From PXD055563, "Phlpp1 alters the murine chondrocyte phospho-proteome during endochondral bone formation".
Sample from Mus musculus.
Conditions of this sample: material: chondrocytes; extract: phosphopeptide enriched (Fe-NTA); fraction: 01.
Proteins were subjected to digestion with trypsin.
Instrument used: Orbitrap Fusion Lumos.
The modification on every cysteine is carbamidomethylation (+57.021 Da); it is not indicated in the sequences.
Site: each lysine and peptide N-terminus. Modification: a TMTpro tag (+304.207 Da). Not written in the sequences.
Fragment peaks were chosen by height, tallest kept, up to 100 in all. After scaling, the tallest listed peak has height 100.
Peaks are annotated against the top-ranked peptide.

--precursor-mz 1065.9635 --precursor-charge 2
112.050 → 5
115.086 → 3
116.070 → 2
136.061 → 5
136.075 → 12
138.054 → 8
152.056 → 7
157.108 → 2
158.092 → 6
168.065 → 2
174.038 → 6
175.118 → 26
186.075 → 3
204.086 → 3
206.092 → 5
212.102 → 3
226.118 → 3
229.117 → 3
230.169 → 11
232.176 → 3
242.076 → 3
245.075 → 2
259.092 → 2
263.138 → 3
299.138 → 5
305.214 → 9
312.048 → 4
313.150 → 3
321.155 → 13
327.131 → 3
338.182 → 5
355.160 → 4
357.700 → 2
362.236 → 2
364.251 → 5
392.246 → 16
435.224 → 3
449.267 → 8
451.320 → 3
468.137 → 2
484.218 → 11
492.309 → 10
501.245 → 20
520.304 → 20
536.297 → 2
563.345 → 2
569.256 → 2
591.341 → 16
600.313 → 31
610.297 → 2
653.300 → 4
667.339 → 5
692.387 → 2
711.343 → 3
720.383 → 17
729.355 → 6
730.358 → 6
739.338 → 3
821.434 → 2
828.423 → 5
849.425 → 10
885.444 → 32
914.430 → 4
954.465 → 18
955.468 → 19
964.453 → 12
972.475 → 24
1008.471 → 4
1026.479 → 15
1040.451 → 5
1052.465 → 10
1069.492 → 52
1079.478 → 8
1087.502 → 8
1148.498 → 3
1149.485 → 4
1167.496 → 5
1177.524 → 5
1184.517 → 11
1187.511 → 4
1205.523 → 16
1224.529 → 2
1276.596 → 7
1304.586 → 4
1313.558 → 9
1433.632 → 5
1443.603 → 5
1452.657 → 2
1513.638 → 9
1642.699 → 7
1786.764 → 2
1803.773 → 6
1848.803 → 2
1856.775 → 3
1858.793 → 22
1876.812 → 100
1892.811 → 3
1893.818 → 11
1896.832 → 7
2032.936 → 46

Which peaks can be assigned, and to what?
175.118: y1 +R; 338.182: y2 +Y; 501.245: y3 +Y; 600.313: y4 +V; 729.355: y5 +E; 828.423: y6 +V; 885.444: y7 +G; 392.246: b1 +S; 449.267: b2 +G; 520.304: b3 +A; 591.341: b4 +A; 720.383: b5 +E; 849.425: b6 +E; 964.453: b7 +D; 1079.478: b8 +D; 157.108: y1-H2O; 158.092: y1-NH3; 321.155: y2-NH3; 484.218: y3-NH3; 711.343: y5-H2O; 954.465: y8-H3PO4; 1069.492: y9-H3PO4; 1184.517: y10-H3PO4; 1313.558: y11-H3PO4; 1513.638: y13-H3PO4; 1148.498: b9-H3PO4; 1205.523: b10-H3PO4; 1304.586: b11-H3PO4; 1433.632: b12-H3PO4; 364.251: a1; 492.309: a3; 563.345: a4; 692.387: a5; 821.434: a6; 229.117: int(VE); 245.075: int(ED); 259.092: int(EE); 263.138: int(VY); 299.138: int(YY-CO); 327.131: int(YY); 136.075: immonium Y; 305.214: tag ion; 955.468: y8-H3PO4 isotope

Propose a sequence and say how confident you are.
#1 SGAAEEDDS[Phospho]GVEVYYR 99%

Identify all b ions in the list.
b1, b2, b3, b4, b5, b6, b7 and b8.

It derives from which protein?
Protein RRP5 homolog (Pdcd11, Q6NS46), residues 1482 to 1497.

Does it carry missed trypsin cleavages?
No missed cleavages.